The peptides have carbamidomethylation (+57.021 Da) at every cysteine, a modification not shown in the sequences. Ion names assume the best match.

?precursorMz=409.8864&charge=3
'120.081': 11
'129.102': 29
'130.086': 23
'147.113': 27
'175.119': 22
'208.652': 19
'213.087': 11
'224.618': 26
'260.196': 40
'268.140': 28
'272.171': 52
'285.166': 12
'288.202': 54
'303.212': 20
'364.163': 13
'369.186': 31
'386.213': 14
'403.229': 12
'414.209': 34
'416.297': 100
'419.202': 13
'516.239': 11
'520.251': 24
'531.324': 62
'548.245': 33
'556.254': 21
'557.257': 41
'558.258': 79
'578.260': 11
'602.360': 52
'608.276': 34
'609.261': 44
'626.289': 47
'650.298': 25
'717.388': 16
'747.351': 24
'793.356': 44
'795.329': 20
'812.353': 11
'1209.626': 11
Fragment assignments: 147.113: y1; 303.212: y2; 416.297: y3; 208.652: y3^2; 531.324: y4; 602.360: y5; 717.388: y6; 285.166: b2; 414.209: b3; 626.289: b5; 812.353: b7; 129.102: y1-18; 130.086: y1-17; 268.140: b2-17; 608.276: b5-18; 609.261: b5-17; 795.329: b7-17; 386.213: a3; 213.087: int PD
Call: QREPDADIRK
Confidence: 0.99
Formula: C50H86N18O18
Calculated mass: 1226.6367 Da
Matched intensity: 50%
Cleavages seen: 8 of 9
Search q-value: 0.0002

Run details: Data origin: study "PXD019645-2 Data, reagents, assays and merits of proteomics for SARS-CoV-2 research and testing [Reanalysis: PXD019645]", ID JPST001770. The peptides come from proteins digested with trypsin. The mass spectrometer was Orbitrap Fusion Lumos.